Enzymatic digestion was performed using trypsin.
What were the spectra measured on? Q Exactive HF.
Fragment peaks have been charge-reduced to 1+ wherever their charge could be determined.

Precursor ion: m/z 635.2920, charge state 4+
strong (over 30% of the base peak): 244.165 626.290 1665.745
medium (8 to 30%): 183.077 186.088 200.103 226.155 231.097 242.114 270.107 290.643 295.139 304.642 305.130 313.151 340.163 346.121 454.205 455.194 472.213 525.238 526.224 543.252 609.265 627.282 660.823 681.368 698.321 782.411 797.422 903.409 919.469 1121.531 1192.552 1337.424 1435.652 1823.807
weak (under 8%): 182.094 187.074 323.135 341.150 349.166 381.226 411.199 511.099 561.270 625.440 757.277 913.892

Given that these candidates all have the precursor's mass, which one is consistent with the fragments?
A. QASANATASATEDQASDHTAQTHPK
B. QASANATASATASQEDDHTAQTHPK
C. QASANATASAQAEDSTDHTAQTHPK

A - QASANATASATEDQASDHTAQTHPK.

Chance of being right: 0.99
Matched peaks: y2+ (244.165) | y3+ (381.226) | y6+ (681.368) | y7+ (782.411) | y8+ (919.469) | y10+ (1121.531) | y10++ (561.270) | y11+ (1192.552) | y12++ (660.823) | y13+ (1435.652) | y15+ (1665.745) | y17+ (1823.807) | b2+ (200.103) | b5+ (472.213) | b6+ (543.252) | y2-H2O+ (226.155) | y17-H2O++ (903.409) | b2-H2O+ (182.094) | b2-NH3+ (183.077) | b3-NH3+ (270.107) | b4-H2O+ (340.163) | b4-NH3+ (341.150) | b5-H2O+ (454.205) | b5-NH3+ (455.194) | b6-H2O+ (525.238) | b6-NH3+ (526.224) | b7-H2O+ (626.290) | b7-NH3+ (627.282) | b8-NH3+ (698.321) | int AN (186.088) | int TE (231.097)